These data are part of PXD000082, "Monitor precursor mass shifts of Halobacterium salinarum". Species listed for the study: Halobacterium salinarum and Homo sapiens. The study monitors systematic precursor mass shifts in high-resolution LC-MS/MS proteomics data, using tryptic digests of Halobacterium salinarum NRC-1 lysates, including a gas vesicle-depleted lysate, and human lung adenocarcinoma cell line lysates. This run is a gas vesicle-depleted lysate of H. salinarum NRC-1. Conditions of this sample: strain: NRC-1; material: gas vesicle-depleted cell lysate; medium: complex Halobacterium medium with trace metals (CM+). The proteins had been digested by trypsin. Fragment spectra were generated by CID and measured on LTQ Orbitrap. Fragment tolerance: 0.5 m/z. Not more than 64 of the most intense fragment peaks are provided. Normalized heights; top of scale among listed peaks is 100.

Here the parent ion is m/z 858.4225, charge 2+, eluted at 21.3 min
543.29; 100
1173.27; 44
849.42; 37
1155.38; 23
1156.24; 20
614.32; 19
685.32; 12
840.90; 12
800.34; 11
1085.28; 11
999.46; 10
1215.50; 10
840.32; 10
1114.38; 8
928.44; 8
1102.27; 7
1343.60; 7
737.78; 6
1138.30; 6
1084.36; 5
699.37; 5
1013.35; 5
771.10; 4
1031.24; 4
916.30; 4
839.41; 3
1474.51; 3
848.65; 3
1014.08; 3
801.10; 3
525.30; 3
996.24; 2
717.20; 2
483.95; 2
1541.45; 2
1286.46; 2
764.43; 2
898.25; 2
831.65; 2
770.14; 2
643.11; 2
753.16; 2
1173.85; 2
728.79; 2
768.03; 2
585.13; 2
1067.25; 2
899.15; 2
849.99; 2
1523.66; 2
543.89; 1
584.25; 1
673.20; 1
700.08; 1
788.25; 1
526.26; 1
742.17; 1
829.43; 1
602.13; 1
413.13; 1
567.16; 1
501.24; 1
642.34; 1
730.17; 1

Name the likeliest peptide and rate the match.
QLMGATDAQDAAPGTIR
Reliability: 99%

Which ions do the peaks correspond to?
b4-NH3 413.13
y5-H2O 525.30
y5 543.29
b6-H2O 584.25
y6 614.32
y7 685.32
b7-H2O 699.37
b7 717.20
y15²⁺ 737.78
b8-H2O 770.14
b8 788.25
y8 800.34
prec-H2O²⁺ 849.42
b9-H2O 898.25
b9-H2O+i 899.15
b9 916.30
y9 928.44
y10 999.46
b10-H2O 1013.35
b10 1031.24
b11-H2O 1084.36
b11-NH3 1085.28
b11 1102.27
y11 1114.38
b12-H2O 1155.38
b12-H2O+i 1156.24
b12 1173.27
y12 1215.50
y13 1286.46
y14 1343.60
y15 1474.51
b16-H2O 1523.66

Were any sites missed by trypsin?
None.

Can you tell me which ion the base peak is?
For m/z 543.29, the assignment is y5: the last 5 residues (PGTIR), charge 1+.